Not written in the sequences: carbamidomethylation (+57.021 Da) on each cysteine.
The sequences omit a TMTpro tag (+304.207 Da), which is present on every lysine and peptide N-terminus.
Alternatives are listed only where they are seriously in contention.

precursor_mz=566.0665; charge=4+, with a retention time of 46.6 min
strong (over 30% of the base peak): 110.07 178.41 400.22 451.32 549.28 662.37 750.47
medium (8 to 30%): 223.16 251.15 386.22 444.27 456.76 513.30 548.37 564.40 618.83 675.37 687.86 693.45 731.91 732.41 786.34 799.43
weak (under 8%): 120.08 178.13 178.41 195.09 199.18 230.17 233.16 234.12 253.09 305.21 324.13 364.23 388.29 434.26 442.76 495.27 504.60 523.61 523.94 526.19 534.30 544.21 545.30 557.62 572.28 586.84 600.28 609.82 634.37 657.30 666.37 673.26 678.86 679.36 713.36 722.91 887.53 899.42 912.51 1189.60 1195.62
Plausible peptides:
1. EDLHILFSN(+0.98)HGEIK [95%]
Molecular formula: C90[13C]14H163N21[15N]4O30; Calculated mass: 2260.2349 Da; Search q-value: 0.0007; Order not shown by the fragments: S8-N9
Matched peaks: 110.07 [immonium H]; 662.37 [b3+]; 549.28 [b2+]; 400.22 [b4++]; 451.32 [y1+]; 750.47 [y4+]; 564.40 [y2+]; 456.76 [b5++]; 675.37 [y9++]; 251.15 [int. LH]; 687.86 [b9++]; 444.27 [y5++]; 732.41 [y10++ 13C]; 799.43 [b4+]; 731.91 [y10++]; 618.83 [y8++]; 693.45 [y3+]; 223.16 [int. LH-CO]; 513.30 [b6++]; 545.30 [y7++]; 634.37 [a3+]; 364.23 [int. LHI]; 305.21 [whole tag]; 120.08 [immonium F]; 523.94 [b11+++ 13C]; 434.26 [b1+]; 504.60 [b10+++]; 666.37 [y9-H2O++]; 523.61 [b11+++]; 887.53 [y5+]; 609.82 [y8-H2O++]; 722.91 [y10-H2O++]; 253.09 [int. N(+0.98)H]; 912.51 [b5+]; 324.13 [int. HGE]; 679.36 [b9-H2O++ 13C]; 678.86 [b9-H2O++]; 586.84 [b7++]; 195.09 [int. HG]

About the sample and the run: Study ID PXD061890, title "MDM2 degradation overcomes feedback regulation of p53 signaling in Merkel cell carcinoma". The sample material stems from Homo sapiens. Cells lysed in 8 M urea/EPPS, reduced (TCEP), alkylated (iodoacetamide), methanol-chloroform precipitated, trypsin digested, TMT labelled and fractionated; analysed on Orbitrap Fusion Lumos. The digest was prepared with trypsin. Instrument: Orbitrap Fusion Lumos, HCD.